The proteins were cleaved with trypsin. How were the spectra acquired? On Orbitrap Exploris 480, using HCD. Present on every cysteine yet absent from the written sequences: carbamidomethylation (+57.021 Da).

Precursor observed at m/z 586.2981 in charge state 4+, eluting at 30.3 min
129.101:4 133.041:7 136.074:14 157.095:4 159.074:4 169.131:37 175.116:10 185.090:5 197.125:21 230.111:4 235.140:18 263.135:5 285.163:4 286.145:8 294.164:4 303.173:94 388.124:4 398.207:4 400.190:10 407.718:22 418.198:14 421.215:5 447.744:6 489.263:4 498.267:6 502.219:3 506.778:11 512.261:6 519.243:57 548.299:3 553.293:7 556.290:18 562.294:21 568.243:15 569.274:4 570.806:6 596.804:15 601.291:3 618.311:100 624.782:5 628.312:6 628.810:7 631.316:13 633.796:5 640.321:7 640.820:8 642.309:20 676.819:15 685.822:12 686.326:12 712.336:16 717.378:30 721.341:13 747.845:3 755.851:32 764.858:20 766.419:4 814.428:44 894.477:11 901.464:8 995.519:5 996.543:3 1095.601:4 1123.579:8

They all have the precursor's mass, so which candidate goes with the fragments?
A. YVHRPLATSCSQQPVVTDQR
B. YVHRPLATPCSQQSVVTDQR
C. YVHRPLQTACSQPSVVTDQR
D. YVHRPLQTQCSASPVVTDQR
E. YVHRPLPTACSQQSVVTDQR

D. b and y ions matched: 12 for A, 9 for B, 13 for C, 20 for D and 9 for E.

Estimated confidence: 99%
Fragment matches: 133.041 [immonium C(cam)] | 136.074 [immonium Y] | 157.095 [internal SP-CO] | 159.074 [internal SA] | 169.131 [internal PV-CO] | 175.116 [y1] | 185.090 [internal SP] | 197.125 [internal PV] | 230.111 [internal QT] | 235.140 [a2] | 263.135 [b2] | 285.163 [y2-H2O] | 286.145 [y2-NH3] | 294.164 [internal HR] | 303.173 [y2] | 400.190 [b3] | 407.718 [y7++] | 418.198 [y3] | 447.744 [b7++] | 489.263 [b8-H2O++] | 498.267 [b8++] | 502.219 [y4-NH3] | 512.261 [internal PVVTD] | 519.243 [y4] | 553.293 [b9-H2O++] | 556.290 [b4] | 562.294 [b9++] | 618.311 [y5] | 633.796 [b10-NH3++] | 640.321 [internal PVVTDQ] | 642.309 [b10++] | 676.819 [b11-H2O++] | 685.822 [b11++] | 686.326 [b11++ isotope] | 712.336 [b12-H2O++] | 717.378 [y6] | 721.341 [b12++] | 755.851 [b13-H2O++] | 764.858 [b13++] | 766.419 [b6] | 814.428 [y7] | 894.477 [b7] | 901.464 [y8] | 995.519 [b8] | 1123.579 [b9]